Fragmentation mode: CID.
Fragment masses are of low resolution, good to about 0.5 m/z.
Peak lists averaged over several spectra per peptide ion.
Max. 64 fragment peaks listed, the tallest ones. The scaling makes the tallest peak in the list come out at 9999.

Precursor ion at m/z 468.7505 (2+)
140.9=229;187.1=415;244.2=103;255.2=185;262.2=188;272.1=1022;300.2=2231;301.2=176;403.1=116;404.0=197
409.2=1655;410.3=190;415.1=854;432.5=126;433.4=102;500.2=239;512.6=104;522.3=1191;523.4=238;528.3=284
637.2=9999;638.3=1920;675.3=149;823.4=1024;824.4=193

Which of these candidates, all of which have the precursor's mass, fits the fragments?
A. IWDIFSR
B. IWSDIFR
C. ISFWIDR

Best fit: A
Matching b and y ions: 9 for A, 3 for B and 2 for C.

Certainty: very high
Ions assigned:
ion	m/z
a(2)	272.1
b(2)	300.2
y(3)	409.2
y(3) M+1	410.3
b(3)	415.1
a(4)	500.2
y(4)	522.3
y(4) M+1	523.4
b(4)	528.3
y(5)	637.2
y(5) M+1	638.3
b(5)	675.3
y(6)	823.4
y(6) M+1	824.4